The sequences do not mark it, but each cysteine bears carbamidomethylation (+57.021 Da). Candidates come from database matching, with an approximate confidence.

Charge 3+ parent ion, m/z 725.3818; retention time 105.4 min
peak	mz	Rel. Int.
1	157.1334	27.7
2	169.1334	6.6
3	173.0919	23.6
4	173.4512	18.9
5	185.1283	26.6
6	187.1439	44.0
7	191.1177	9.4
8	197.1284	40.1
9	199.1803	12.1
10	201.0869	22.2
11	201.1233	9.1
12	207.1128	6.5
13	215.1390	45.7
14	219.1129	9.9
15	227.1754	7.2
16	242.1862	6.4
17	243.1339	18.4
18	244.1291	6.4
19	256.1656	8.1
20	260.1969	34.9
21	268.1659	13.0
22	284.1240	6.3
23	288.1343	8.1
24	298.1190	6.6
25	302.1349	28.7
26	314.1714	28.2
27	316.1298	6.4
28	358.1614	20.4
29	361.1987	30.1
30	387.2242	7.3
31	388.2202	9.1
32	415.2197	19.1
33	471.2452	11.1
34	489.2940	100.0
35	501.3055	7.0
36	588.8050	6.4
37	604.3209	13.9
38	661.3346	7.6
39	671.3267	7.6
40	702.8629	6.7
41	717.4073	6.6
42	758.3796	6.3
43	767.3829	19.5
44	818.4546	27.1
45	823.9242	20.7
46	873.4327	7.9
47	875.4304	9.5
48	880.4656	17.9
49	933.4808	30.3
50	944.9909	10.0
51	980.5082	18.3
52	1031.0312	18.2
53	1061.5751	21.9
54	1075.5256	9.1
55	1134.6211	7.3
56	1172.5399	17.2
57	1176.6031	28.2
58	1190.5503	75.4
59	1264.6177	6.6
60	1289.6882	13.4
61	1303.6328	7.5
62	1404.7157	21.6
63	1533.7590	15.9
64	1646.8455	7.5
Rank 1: ITAELLEDIDKDTIDWRK
Certainty: very high
Elemental formula: C96H156N24O33 | Explained intensity: 66% | Backbone bonds with an ion: 15 of 17 | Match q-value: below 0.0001
Peak assignments: 489.2940 [y3], 604.3209 [y4], 717.4073 [y5], 818.4546 [y6], 933.4808 [y7], 1061.5751 [y8], 1176.6031 [y9], 588.8050 [y9(2+)], 1289.6882 [y10], 1404.7157 [y11], 702.8629 [y11(2+)], 1533.7590 [y12], 767.3829 [y12(2+)], 1646.8455 [y13], 823.9242 [y13(2+)], 880.4656 [y14(2+)], 944.9909 [y15(2+)], 980.5082 [y16(2+)], 1031.0312 [y17(2+)], 215.1390 [b2], 415.2197 [b4], 758.3796 [y12-H2O(2+)], 197.1284 [b2-H2O], 268.1659 [b3-H2O], 187.1439 [a2], 387.2242 [a4], 173.0919 [int TA], 199.1803 [int LL-CO], 201.0869 [int AE], 227.1754 [int LL], 243.1339 [int EL], 244.1291 [int DK], 284.1240 [int TAE-H2O], 302.1349 [int TAE], 314.1714 [int AEL], 358.1614 [int LED], 471.2452 [int LLED]

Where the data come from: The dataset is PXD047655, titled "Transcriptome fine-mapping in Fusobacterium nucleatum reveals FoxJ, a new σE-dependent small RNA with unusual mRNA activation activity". This sample is of Fusobacterium nucleatum subsp. nucleatum ATCC 23726 origin. Sample details: strain: ATCC 23726; material: cells; genome: NZ_CP028109.1. The enzyme used for digestion was trypsin. Which instrument and fragmentation? Orbitrap Fusion and HCD.